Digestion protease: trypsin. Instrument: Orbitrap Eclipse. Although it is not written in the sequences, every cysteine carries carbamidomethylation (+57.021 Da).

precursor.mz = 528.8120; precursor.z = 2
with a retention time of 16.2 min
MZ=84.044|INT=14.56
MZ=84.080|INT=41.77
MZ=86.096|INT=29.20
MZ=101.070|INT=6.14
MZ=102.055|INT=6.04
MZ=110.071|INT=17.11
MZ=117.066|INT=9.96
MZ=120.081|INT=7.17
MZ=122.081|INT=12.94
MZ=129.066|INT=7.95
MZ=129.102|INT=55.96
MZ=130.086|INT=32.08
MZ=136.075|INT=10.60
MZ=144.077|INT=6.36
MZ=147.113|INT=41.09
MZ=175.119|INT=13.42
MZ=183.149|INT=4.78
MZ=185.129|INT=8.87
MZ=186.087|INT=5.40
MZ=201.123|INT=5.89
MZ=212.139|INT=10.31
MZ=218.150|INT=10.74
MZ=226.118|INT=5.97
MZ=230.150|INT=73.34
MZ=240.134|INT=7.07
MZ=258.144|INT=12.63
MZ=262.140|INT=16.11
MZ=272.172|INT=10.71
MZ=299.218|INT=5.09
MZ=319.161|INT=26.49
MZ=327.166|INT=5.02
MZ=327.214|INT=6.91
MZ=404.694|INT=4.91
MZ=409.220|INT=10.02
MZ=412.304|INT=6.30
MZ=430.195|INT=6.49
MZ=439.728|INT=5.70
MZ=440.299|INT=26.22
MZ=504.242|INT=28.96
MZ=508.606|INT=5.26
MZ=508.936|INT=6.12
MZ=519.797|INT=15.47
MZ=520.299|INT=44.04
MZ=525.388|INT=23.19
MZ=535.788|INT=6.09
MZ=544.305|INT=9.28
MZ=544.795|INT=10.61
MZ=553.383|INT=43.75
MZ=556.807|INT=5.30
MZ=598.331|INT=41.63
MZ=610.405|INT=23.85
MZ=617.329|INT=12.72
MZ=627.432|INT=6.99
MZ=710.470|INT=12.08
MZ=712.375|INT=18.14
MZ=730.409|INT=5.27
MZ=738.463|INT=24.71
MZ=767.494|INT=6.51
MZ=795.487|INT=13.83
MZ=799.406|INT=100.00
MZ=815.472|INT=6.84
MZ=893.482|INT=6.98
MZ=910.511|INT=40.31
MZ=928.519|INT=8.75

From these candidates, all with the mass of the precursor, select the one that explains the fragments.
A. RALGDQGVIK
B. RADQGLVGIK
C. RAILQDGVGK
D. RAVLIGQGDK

D (RAVLIGQGDK).

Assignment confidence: near certain, 99%
Peak labels: imm(Q-NH3) at 84.044 | imm(K-NH3) at 84.080 | imm(L/I) at 86.096 | imm(Q) at 101.070 | y1-H2O at 129.102 | y1-NH3 at 130.086 | y1 at 147.113 | internal GQ at 186.087 | y2 at 262.140 | a3 at 299.218 | y3 at 319.161 | b3 at 327.214 | a4 at 412.304 | y4-NH3 at 430.195 | b4 at 440.299 | y5 at 504.242 | prec-NH3++ at 520.299 | a5 at 525.388 | b5 at 553.383 | b6 at 610.405 | y6 at 617.329 | a7 at 710.470 | y7 at 730.409 | b7 at 738.463 | a8 at 767.494 | b8 at 795.487 | b9-NH3 at 893.482 | b9 at 910.511